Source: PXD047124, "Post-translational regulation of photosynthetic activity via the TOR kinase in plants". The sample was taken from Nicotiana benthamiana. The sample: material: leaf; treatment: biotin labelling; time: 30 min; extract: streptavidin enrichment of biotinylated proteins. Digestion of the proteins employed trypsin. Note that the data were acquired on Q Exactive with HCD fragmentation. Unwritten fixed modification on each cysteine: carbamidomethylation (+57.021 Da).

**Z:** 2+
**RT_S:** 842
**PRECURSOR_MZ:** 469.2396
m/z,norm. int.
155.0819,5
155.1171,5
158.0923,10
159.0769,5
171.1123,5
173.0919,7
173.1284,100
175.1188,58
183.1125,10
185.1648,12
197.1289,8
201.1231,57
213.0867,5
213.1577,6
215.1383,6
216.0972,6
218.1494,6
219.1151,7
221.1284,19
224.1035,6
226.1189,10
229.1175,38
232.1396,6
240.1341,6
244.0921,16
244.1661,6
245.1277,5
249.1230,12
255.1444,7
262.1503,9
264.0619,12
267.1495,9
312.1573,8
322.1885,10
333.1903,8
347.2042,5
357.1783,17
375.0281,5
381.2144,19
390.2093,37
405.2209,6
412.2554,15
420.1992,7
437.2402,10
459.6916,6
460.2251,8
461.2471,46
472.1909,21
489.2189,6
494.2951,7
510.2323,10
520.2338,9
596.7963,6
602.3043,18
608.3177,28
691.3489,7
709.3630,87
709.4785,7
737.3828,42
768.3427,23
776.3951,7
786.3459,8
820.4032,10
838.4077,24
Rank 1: VETFAGASR, 99%
Theoretical neutral mass: 936.4665 Da | Precursor mass error: -2.0 ppm | Matched intensity: 48% | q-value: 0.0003 | Stretches of unproven order: none
Assignments:
709.36 → y7
175.12 → y1
201.12 → a2
461.25 → y5
229.12 → b2
390.21 → y4
608.32 → y6
838.41 → y8
221.13 → int. TF-CO
249.12 → int. TF
158.09 → y1-NH3
820.40 → y8-H2O
262.15 → y2
333.19 → y3
312.16 → b3-H2O
691.35 → y7-H2O
219.12 → int. FA
216.10 → int. GAS
159.08 → int. AS
245.13 → y2-NH3